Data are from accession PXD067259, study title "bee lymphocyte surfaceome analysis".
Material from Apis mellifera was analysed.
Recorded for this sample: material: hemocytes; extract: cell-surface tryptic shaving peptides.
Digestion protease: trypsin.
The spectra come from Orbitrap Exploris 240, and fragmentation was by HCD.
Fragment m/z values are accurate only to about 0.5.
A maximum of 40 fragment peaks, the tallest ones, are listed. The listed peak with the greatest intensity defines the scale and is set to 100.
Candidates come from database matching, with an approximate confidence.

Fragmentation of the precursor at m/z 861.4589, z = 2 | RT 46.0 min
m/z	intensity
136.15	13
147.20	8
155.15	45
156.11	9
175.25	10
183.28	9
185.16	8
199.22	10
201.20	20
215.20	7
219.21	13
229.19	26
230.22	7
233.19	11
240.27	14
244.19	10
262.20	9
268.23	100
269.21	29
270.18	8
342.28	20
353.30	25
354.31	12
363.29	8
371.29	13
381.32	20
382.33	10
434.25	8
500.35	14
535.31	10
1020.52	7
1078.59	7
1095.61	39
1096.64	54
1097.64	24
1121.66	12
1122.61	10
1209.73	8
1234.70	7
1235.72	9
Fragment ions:
147.20 → y1+
262.20 → y2+
363.29 → y3+
434.25 → y4+
535.31 → y5+
1095.61 → y10+
244.19 → y2-H2O+
1078.59 → y10-NH3+
229.19 → b2-H2O+
219.21 → a2+
First choice: VFPGLLPSTFQTATDK
ID confidence: 0.90
Monoisotopic mass: 1720.9036 Da
Matched intensity: 20%
Cleavages seen: 6 of 15
Protein: Mitochondrial proton/calcium exchanger protein (551843, A0A7M7TFS3)
Position in protein: 204-219
Protein's organism: Apis mellifera
Measured neutral mass: 1720.903 Da
Order not shown by the fragments: V1-L6, P7-Q11